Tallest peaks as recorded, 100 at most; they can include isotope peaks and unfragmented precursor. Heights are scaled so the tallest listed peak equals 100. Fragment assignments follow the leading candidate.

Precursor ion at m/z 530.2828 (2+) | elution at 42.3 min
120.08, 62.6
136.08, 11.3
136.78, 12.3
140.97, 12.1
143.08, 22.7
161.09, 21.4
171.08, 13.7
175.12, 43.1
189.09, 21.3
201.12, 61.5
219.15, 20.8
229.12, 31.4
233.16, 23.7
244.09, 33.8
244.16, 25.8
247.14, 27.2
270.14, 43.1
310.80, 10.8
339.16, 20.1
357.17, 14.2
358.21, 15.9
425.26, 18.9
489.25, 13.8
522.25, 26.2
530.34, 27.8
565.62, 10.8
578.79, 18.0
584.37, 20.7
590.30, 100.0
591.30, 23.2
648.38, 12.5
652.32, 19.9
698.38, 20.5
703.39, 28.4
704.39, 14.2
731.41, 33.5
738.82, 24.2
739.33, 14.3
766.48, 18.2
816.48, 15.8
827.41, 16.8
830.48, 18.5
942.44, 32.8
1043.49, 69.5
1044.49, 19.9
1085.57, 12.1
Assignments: 175.12 y1 +R, 489.25 y4 +AWG, 590.30 y5 +T, 703.39 y6 +I, 816.48 y7 +L, 244.09 b2 +EN, 357.17 b3 +L, 339.16 b3-H2O, 591.30 y5 iso1, 704.39 y6 iso1
Sequences that fit:
* ENLITAWGR: firm
PTMs: none
Molecular formula: C47H74N14O14
Mass error: +0.1 ppm
Intensity explained: 26%
Organism: Caenorhabditis elegans
Measured neutral mass: 1058.551 Da

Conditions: Source species: Caenorhabditis elegans. Conditions of this sample: material: embryos; treatment: heat stress (26 °C); extract: GFP-Trap immunoprecipitation. Proteins were cut into peptides with trypsin. Tandem mass spectra were obtained on Orbitrap Exploris 480 by means of HCD fragmentation.